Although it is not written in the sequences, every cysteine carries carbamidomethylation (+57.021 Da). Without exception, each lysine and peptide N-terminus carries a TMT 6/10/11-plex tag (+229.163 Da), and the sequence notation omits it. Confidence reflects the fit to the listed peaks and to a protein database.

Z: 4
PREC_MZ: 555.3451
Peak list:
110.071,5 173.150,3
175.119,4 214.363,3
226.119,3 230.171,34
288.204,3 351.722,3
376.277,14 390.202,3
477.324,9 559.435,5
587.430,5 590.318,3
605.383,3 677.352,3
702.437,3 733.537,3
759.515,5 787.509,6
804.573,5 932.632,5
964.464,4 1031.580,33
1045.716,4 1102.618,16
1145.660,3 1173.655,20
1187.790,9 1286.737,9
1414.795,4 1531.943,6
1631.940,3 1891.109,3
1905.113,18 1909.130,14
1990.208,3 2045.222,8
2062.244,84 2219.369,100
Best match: KAEEDAALQAKK (very high, 99%)
Mods: only the fixed ones; Formula: C87[13C]16H176N20[15N]4O28; Precursor error: +0.4 ppm; Matched intensity: 39%; Precursor neutral mass: 2217.351 Da; Order not shown by the fragments: A2-E3, E4-D5
Annotated peaks: 230.171 tag ion | 376.277 y1 | 559.435 a1 | 587.430 b1 | 733.537 y2 | 759.515 a3 | 787.509 b3 | 804.573 y3 | 932.632 y4 | 1031.580 b5 | 1045.716 y5 | 1102.618 b6 | 1145.660 a7 | 1173.655 b7 | 1187.790 y7 | 1286.737 b8 | 1414.795 b9 | 1631.940 y11

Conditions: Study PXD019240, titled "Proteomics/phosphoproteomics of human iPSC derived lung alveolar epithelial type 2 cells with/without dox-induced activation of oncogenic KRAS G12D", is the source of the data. The sample was sourced from Homo sapiens. Sample details: strain: iPSC line with NKX2-1 GFP and SFTPC tdTomato reporters; material: iPSC-derived alveolar epithelial type 2 cells; genotype: doxycycline-inducible KRAS G12D in AAVS1; extract: whole proteome; tmt mix: doxycycline vs vehicle. The proteins had been digested by trypsin. What were the spectra measured on? Q Exactive HF-X. These are deconvoluted peaks, so an ion of higher charge, the precursor included, can appear at its 1+ m/z.